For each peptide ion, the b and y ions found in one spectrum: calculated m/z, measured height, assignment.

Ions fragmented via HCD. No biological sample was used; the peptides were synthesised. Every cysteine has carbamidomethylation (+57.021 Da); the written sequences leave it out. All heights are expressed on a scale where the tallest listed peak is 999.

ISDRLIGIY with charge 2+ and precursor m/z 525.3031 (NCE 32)
182.0812	569	y1
201.1234	20	b2
295.1652	40	y2
352.1867	10	y3
378.2242	20	b7^2
472.2514	70	b4
585.3355	90	b5
698.4196	190	b6
734.4559	20	y6
755.4410	999	b7
849.4828	100	y7
868.5251	490	b8
936.5149	280	y8

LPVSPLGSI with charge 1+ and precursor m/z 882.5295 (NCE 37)
132.1019	70	y1
211.1441	999	b2
219.1339	120	y2
276.1554	100	y3
310.2125	140	b3
389.2395	90	y4
397.2445	370	b4
486.2922	679	y5
494.2973	120	b5
573.3243	190	y6
607.3813	30	b6
664.4028	10	b7
751.4349	30	b8
769.4454	40	y8

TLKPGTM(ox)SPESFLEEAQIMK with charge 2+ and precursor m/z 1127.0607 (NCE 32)
147.1128	90	y1
215.1390	110	b2
278.1533	330	y2
343.2340	140	b3
391.2374	230	y3
440.2867	50	b4
519.2960	80	y4
590.3331	150	y5
719.3756	110	y6
832.3978	110	b15^2
848.4182	80	y7
955.9473	999	y17^2
961.5023	130	y8
988.4877	260	b18^2
1019.9948	250	y18^2
1195.6028	100	y10
1421.6981	340	y12
1508.7301	180	y13
1534.7457	60	b14
1663.7883	80	b15
1910.8875	240	y17